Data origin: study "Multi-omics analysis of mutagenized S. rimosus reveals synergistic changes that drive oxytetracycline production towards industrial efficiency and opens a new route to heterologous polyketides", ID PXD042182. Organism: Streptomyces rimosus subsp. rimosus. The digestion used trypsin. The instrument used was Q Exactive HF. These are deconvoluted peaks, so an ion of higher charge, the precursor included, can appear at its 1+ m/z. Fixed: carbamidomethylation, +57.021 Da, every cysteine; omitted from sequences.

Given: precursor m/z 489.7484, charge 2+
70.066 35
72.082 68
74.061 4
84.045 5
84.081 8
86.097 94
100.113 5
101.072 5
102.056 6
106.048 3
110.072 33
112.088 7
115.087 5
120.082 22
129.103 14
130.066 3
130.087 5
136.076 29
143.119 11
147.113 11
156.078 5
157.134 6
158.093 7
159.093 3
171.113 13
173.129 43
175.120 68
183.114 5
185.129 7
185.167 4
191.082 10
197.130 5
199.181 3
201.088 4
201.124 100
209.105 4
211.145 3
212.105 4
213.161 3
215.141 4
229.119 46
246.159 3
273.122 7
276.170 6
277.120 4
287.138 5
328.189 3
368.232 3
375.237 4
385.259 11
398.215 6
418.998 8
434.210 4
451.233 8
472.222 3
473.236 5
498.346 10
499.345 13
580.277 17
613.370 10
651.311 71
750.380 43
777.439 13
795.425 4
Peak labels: 201.124: a2; 86.097: imm(L/I); 651.311: y5; 72.082: imm(V); 175.120: y1; 229.119: b2; 750.380: y6; 120.082: imm(F); 580.277: y4; 171.113: int VA; 143.119: int VA-CO; 451.233: y3; 158.093: y1-NH3; 112.088: imm(R-NH3); 102.056: imm(E); 287.138: y2-NH3; 84.045: imm(E-H2O); 201.088: int AE; 434.210: y3-NH3; 185.167: int LV-CO; 277.120: int EF; 213.161: int LV; 328.189: b3
Likeliest peptide: DLVAEFER (99%)
Mass error: +0.4 ppm | Matched intensity: 62% | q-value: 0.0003 | Protein: methylmalonyl-CoA mutase (mutB, A0ABY3YUR5) | Location: 596-603 | Species: Streptomyces rimosus